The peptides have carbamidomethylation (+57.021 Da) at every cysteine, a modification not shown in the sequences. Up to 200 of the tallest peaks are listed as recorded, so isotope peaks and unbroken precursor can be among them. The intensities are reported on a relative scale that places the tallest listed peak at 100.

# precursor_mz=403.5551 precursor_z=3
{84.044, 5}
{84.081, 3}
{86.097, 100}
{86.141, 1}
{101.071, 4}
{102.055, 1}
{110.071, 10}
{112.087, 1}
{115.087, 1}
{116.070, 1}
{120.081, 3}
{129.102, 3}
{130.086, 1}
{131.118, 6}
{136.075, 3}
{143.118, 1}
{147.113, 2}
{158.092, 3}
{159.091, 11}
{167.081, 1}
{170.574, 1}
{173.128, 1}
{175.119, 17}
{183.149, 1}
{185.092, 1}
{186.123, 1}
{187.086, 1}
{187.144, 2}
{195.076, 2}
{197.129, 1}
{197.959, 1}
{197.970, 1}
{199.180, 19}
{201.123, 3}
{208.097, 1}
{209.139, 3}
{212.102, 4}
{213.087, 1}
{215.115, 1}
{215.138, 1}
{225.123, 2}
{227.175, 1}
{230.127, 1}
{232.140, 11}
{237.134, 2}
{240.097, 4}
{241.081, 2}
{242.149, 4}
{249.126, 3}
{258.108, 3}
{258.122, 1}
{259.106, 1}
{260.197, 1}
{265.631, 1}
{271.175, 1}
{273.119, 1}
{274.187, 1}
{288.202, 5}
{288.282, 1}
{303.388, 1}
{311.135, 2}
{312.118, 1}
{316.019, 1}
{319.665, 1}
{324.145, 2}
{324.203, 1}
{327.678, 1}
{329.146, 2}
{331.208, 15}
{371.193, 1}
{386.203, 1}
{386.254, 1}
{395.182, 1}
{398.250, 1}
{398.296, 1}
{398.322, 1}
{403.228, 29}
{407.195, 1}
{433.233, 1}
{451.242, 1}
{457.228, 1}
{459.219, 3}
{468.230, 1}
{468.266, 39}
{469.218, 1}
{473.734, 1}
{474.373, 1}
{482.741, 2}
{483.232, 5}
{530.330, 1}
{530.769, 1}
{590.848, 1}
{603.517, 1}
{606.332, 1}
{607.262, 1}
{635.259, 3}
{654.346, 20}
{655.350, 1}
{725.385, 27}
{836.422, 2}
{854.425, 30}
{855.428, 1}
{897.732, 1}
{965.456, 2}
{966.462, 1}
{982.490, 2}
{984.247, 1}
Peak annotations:
175.12,y(1)+
232.14,y(2)+
331.21,y(3)+
468.27,y(4)+
654.35,y(5)+
327.68,y(5)++
725.39,y(6)+
854.43,y(7)+
982.49,y(8)+
227.18,b(2)+
158.09,y(1)-NH3+
215.12,y(2)-NH3+
451.24,y(4)-NH3+
836.42,y(7)-H2O+
965.46,y(8)-NH3+
482.74,y(8)-H2O++
483.23,y(8)-NH3++
199.18,a(2)+
209.14,int(HV-CO)
230.13,int(AW-CO)
237.13,int(HV)
240.10,int(QE-H2O)
242.15,int(LQ)
258.11,int(QE)
258.12,int(AW)
311.14,int(QEA-H2O)
324.15,int(WH)
329.15,int(QEA)
371.19,int(LQE)
395.18,int(AWH)
84.04,Imm-E-H2O
86.10,Imm-L/I
101.07,Imm-Q
102.06,Imm-E
110.07,Imm-H
112.09,Imm-R-NH3
159.09,Imm-W
655.35,y(5)+ iso1
855.43,y(7)+ iso1
966.46,y(8)-NH3+ iso1
Call: ILQEAWHVGR
How sure: 0.99
Next best: -
Modified residues: none
Chemical formula: C55H85N17O14
Precursor mass error: -2.2 ppm
Bond coverage: 8 of 9
Organism: Schistosoma mansoni
Neutral mass: 1207.643 Da
Order not fixed by the main ion series: none

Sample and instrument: Biological source: Schistosoma mansoni. The sample: material: esophageal fragment of adult worm; time: adult, 45 days after mouse infection. The protease here was trypsin. Instrument | Q Exactive HF.